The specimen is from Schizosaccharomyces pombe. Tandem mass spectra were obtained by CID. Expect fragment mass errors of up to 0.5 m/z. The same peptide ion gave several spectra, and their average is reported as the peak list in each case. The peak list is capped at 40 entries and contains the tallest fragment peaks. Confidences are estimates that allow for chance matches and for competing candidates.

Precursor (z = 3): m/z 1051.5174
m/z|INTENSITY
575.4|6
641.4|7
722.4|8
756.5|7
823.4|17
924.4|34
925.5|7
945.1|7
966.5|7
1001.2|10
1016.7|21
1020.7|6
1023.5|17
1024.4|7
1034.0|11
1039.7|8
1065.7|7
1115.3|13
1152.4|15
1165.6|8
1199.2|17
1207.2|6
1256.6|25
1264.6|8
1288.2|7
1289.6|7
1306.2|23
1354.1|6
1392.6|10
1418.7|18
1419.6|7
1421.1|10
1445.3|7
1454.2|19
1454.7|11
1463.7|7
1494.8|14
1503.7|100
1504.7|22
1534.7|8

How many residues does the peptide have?
Its length is 29 residues.

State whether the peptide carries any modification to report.
The answer is yes: oxidation on M16 and oxidation on M24.

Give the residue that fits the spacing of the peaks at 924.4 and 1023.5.
The peaks are 99.1 apart, matching valine (V) with residue mass 99.1.

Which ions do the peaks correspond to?
575.4 y5 | 641.4 b6 | 722.4 y6 | 756.5 b7 | 823.4 y7 | 924.4 y8 | 925.5 y8 iso1 | 945.1 y17++ | 966.5 b9 | 1001.2 b19++ or y18++ | 1023.5 y9 | 1024.4 y9 iso1 | 1065.7 b20++ | 1115.3 b21++ | 1152.4 y10 | 1165.6 b22++ | 1199.2 y22++ | 1207.2 b23-H2O++ | 1256.6 y23++ | 1264.6 b12 | 1289.6 b24++ | 1306.2 y24++ | 1354.1 b25++ | 1392.6 b13 | 1418.7 b26++ | 1421.1 y26++ | 1445.3 b27-H2O++ | 1454.2 b27++ | 1463.7 b14 | 1494.8 b28-H2O++ | 1503.7 b28++ | 1534.7 b15

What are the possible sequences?
VIVTEVDPINALQAAM[Oxidation]DGFEVTTM[Oxidation]EEAVK (secure, 99%)

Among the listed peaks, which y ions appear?
y5, y6, y7, y8, y9, y10, y17, y22, y23, y24 and y26.

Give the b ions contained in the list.
b6, b7, b9, b12, b13, b14, b15, b20, b21, b22, b24, b25, b26, b27 and b28.

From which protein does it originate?
Adenosylhomocysteinase (pi047, O13639), residues 240 to 268.

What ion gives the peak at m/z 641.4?
At m/z 641.4: b6, corresponding to the first 6 residues (VIVTEV), charge 1+.